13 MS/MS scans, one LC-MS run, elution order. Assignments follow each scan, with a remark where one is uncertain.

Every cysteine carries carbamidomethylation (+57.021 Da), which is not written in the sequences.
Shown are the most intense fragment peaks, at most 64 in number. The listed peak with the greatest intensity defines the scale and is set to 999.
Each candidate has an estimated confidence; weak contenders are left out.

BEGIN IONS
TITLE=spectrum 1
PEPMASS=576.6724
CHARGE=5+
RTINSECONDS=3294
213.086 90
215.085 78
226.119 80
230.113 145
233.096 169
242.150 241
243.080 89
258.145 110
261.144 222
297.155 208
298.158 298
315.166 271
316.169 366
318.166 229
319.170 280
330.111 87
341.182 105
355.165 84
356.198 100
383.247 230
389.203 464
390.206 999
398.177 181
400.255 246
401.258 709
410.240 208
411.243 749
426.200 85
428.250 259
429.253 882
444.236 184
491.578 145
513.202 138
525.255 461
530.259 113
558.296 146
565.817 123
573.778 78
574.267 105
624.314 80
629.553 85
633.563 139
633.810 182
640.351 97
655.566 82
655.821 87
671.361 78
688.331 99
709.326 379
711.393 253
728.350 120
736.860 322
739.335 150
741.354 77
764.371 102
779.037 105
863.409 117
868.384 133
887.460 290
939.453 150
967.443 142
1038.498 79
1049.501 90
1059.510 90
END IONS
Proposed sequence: EMSPVNDFKDKDPPTQPDKPVDAGNH with an M+1 precursor 85% or something unlisted 15%
Fragment assignments:
525.255	y10 2+
709.326	y7
736.860	y14 2+
398.177	y4
233.096	a2
491.578	y14 3+
513.202	y5
728.350	y14-NH3 2+
779.037	y21 3+
688.331	y13 2+
1049.501	y10
243.080	b2-H2O
330.111	b3-H2O
355.165	y7 2+

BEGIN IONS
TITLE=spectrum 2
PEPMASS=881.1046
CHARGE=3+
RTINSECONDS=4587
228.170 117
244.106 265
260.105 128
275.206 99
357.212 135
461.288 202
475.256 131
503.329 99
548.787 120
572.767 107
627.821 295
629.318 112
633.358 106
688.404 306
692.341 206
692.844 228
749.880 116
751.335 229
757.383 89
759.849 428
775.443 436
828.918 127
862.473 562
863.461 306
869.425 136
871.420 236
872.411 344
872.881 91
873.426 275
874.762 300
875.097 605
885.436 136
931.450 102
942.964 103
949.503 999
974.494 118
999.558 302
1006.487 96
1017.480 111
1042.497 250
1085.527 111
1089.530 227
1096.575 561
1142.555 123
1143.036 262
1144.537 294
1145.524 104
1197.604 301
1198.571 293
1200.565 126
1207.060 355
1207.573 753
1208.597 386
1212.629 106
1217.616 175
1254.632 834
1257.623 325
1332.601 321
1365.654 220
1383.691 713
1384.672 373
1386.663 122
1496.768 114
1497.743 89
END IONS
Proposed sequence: VKENSAQQMQIEGTFSSSGETVKR 40% or something unlisted 60%
Fragment assignments:
1207.573	y22 2+
875.097	precursor-H2O 3+
1384.672	y13
1257.623	b11
863.461	y8
1144.537	b10
1198.571	y22-H2O 2+
1143.036	y21 2+
1042.497	y19 2+
692.844	y13 2+
885.436	b8
357.212	b3
1386.663	b12
228.170	b2
629.318	b6
572.767	b10 2+
942.964	y17 2+
503.329	y4
757.383	b7
1497.743	y14

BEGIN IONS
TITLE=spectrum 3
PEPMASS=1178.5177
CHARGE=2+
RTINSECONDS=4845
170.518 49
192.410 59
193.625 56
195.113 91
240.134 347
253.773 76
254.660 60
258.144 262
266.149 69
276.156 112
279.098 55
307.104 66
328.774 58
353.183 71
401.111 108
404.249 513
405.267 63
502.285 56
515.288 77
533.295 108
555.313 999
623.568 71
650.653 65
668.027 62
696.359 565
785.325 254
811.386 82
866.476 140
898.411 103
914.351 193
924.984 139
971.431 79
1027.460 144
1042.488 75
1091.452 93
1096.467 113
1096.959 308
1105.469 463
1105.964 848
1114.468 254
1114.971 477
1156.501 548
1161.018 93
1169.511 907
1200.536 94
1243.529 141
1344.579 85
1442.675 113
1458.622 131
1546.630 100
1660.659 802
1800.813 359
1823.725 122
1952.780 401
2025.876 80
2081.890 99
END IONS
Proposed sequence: CEQ[Ammonia-loss]IRDELESTNSDYEKEK 70% or something unlisted 30%
Fragment assignments:
1169.511	precursor-H2O 2+
1105.964	b18 2+ isotope
1660.659	b14
696.359	y5
1156.501	b9
404.249	y3
1105.469	b18 2+
1952.780	b16
1096.959	b18-NH3 2+
258.144	y2-H2O
785.325	b6
914.351	b7
1027.460	b8
1243.529	b10
1458.622	b12
1823.725	b15
1096.467	y9-NH3
1442.675	y12
276.156	y2
533.295	y4
401.111	b3
898.411	y7
1200.536	y10
1344.579	b11
811.386	y6
515.288	y4-H2O
279.098	internal-DY

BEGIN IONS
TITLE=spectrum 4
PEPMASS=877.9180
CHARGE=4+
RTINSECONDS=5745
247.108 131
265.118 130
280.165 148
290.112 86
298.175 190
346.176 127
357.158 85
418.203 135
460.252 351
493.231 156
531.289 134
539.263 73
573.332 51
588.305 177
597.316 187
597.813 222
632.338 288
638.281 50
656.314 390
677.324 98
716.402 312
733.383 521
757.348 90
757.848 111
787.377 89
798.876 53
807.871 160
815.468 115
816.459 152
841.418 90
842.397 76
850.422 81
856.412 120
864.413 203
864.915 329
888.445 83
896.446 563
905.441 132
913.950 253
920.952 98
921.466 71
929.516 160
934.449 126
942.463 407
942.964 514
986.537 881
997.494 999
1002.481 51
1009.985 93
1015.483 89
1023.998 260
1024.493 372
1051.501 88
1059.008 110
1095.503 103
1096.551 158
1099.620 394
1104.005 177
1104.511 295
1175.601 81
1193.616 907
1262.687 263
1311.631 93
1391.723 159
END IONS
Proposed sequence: VCFVNDPRN[Deamidated]PYDKM[Oxidation]YTVEYLGNVTNGGLVR with an M+1 precursor 25% or VCFVN[Deamidated]DPRNPYDKM[Oxidation]YTVEYLGNVTNGGLVR with an M+1 precursor 25% or VCFVNDPRNPYDKM[Oxidation]YTVEYLGNVTNGGLVR with an M+2 precursor 5% or something unlisted 45%
Fragment assignments (top candidate):
986.537	y10
942.964	y17-NH3 2+
942.463	y17-H2O 2+
1099.620	y11
716.402	y7
1262.687	y12
929.516	y9
1391.723	y13
493.231	internal-YTVE
815.468	y8

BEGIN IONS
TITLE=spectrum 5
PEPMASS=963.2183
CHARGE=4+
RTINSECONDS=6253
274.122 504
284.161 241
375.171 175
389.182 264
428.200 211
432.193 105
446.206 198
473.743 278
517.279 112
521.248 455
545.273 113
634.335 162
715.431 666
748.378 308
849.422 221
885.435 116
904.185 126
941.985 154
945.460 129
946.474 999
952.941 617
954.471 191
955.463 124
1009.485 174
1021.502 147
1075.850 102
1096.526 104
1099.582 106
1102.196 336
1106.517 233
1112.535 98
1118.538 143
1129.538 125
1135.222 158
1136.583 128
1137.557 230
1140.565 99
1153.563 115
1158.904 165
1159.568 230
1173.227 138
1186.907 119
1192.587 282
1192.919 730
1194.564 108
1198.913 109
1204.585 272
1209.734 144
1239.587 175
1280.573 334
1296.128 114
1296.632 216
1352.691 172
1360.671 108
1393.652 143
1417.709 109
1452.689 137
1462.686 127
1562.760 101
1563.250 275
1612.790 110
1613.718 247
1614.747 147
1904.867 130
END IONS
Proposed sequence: LCTAVNELDNKLGFQQLPGHGYLSSCPTNLGTGMR with an M+1 precursor 50% or LCTAVNELDN[Deamidated]KLGFQQLPGHGYLSSCPTNLGTGMR 20% or LCTAVN[Deamidated]ELDNKLGFQQLPGHGYLSSCPTNLGTGMR 15% or something unlisted 15%
Fragment assignments (top candidate):
946.474	y9
1192.919	y33 3+ isotope
952.941	y18 2+
274.122	b2
521.248	y5
1102.196	y30 3+
1280.573	y12
748.378	y7
1192.587	y33 3+
473.743	y9 2+
1613.718	y15
1106.517	y10
1137.557	y21 2+
849.422	y8
1296.632	y24 2+ isotope
428.200	b4-H2O
446.206	b4
1239.587	y23 2+
375.171	b3
1009.485	y19 2+
1158.904	y32 3+
634.335	y6
1135.222	y31 3+
1393.652	y13
1904.867	y18
1296.128	y24 2+
545.273	b5
517.279	a5
432.193	internal-CTAV

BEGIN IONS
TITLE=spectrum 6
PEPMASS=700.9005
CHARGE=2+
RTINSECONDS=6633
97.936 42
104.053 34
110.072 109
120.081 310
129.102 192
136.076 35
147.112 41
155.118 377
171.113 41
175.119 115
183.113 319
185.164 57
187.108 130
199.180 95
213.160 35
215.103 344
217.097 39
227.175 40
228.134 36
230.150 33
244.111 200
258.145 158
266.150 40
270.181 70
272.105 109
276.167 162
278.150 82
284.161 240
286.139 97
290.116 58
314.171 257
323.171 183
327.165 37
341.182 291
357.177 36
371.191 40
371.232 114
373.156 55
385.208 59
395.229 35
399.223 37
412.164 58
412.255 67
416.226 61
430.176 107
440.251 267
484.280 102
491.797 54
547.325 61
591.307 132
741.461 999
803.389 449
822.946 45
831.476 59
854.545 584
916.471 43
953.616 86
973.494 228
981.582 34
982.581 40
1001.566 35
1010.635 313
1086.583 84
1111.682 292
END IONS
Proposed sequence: DGILAVAVNPGFVK with an M+1 precursor 30% or something unlisted 70%
Fragment assignments:
120.081	F immonium
129.102	y1-H2O
258.145	a3
286.139	b3
547.325	y5
831.476	y8
147.112	y1
399.223	b4
1001.566	y10

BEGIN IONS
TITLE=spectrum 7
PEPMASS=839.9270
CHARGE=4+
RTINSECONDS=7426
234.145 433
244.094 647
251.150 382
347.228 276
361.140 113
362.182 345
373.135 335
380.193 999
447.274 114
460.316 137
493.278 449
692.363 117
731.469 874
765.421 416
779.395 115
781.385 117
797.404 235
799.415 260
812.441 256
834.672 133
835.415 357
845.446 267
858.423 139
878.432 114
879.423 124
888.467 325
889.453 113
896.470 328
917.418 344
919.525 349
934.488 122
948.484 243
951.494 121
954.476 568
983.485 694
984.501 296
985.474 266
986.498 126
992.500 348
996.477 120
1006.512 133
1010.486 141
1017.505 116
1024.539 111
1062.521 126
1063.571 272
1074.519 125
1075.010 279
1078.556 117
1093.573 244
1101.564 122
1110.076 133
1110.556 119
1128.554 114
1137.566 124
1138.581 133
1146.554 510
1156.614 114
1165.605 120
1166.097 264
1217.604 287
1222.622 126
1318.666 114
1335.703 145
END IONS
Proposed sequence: ELHLPEFLNIEKDVTDDKAYSMYNLSLR with an M+3 precursor 90%
Fragment assignments:
380.193	b3
954.476	y24 3+
1146.554	y9
493.278	b4
765.421	y6
362.182	b3-H2O
896.470	y7
1217.604	y10
1093.573	b9
1335.703	b11
834.672	precursor-H2O 4+
1074.519	y18 2+
996.477	b17-NH3 2+
1128.554	y9-H2O
1318.666	b11-NH3

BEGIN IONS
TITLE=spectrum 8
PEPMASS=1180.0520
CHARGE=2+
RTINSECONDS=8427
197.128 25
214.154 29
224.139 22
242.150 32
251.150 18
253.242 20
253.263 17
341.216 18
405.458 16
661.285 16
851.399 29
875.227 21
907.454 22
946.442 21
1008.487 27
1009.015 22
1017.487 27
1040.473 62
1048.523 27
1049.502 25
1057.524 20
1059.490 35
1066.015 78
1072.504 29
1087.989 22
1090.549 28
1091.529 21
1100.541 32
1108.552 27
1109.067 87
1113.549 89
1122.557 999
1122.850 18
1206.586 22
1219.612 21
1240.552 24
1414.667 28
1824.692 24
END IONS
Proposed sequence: no reliable match

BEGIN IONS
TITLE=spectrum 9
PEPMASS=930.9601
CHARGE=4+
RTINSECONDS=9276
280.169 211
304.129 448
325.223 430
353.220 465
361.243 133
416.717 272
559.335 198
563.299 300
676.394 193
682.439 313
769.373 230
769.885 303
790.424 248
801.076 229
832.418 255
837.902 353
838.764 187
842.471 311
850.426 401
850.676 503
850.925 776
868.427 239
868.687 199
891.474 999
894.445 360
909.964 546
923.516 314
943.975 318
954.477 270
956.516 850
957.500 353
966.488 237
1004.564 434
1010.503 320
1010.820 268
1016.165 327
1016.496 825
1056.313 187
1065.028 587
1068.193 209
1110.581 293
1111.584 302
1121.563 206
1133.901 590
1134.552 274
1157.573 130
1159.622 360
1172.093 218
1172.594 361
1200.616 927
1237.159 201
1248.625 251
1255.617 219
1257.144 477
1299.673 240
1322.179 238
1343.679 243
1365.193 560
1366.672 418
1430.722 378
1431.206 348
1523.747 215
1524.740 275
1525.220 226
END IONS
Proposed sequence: YSAPVGVWMSEIGTLNQVIHLWQYDSADERVR with an M+1 precursor 99%
Fragment assignments:
1200.616	y20 2+
1016.496	y25 3+ isotope
850.925	y29 4+ 2nd isotope
1065.028	y17 2+
1365.193	y23 2+
850.676	y29 4+ isotope
1257.144	y21 2+
353.220	internal-PVGV
304.129	b3-H2O
850.426	y29 4+
1430.722	y24 2+
1172.594	y19 2+ isotope
894.445	y14 2+
837.902	y13 2+
1016.165	y25 3+
943.975	y15 2+
416.717	y7 2+
832.418	y7
1248.625	y21-NH3 2+
769.373	y12 2+
1172.093	y19 2+
1523.747	b27 2+
280.169	y4 2+
1068.193	y27 3+
1121.563	y18 2+
559.335	y4

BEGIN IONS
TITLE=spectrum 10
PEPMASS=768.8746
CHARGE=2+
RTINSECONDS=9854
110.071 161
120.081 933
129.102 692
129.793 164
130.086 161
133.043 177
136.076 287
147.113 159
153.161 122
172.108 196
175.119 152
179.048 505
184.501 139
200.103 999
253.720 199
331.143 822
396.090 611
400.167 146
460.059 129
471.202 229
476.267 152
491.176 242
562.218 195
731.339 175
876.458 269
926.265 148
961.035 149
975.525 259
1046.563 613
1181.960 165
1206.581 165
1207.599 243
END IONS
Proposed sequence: [Carbamyl]-GVMCAVDSVVESLK 90%
Fragment assignments:
200.103	b2
331.143	b3
129.102	y1-H2O
1046.563	y10
876.458	y8
975.525	y9
491.176	b4
172.108	a2
562.218	b5
133.043	C(cam) immonium
1206.581	y11
130.086	y1-NH3
147.113	y1
476.267	y4

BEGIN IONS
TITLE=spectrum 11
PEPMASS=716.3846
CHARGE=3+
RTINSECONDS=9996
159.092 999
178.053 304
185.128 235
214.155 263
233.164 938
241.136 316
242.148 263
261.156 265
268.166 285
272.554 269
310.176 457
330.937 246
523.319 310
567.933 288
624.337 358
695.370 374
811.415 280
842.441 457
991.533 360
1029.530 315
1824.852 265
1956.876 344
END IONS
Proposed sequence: LFPGLALAYATWFAASGVYK with an M+1 precursor 90%
Fragment assignments:
159.092	W immonium
233.164	a2
310.176	y2
842.441	y8
695.370	y7
624.337	y6
523.319	internal-PGLALA
268.166	internal-PGL
261.156	b2
242.148	internal-GLA
185.128	internal-LA

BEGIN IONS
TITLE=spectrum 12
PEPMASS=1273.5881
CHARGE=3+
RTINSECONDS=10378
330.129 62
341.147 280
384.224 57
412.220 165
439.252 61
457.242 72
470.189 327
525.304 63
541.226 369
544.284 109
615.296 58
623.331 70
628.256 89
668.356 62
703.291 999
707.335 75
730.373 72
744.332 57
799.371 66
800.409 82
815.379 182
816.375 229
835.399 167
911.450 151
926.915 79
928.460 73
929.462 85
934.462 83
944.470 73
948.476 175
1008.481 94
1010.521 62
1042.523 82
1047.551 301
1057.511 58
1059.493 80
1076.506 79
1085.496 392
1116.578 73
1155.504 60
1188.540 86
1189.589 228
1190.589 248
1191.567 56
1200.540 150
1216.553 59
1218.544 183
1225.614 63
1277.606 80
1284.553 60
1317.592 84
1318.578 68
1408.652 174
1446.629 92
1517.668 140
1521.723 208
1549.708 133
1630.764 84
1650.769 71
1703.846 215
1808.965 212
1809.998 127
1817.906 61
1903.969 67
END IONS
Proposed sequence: IGFPEYQLVDDM[Oxidation]IQCVNFLAEEEDKLPNEEASG with an M+3 precursor 85% or something unlisted 15%
Fragment assignments:
703.291	y7
541.226	internal-PNEEA
470.189	internal-PNEE
1047.551	b9
341.147	internal-PNE
816.375	y8
948.476	b8
835.399	b7
1517.668	y14
544.284	b5
1446.629	y13
628.256	internal-PNEEAS
1188.540	y11
1630.764	y15
1317.592	y12
1277.606	b11
1059.493	y10
707.335	b6
944.470	y9
1318.578	y23-H2O 2+
330.129	internal-VDD

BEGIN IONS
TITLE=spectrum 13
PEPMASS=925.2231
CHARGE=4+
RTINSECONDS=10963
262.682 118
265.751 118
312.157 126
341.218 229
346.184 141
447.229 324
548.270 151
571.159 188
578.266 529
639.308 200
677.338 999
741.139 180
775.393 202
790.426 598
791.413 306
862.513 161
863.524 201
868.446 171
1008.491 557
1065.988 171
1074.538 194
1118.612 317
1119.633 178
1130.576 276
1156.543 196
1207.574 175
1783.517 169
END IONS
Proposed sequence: TDFALQVAITDLFTNSAGDRENVTDVLIVMTNGR with an M+1 precursor 55% or something unlisted 45%
Fragment assignments:
677.338	y6
790.426	y7
578.266	y5
447.229	y4
341.218	internal-LQV
775.393	b7
548.270	b5
346.184	y3

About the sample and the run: Source organism: Nematostella vectensis. The enzyme used for digestion was trypsin. MS/MS on Q Exactive, fragmentation by HCD.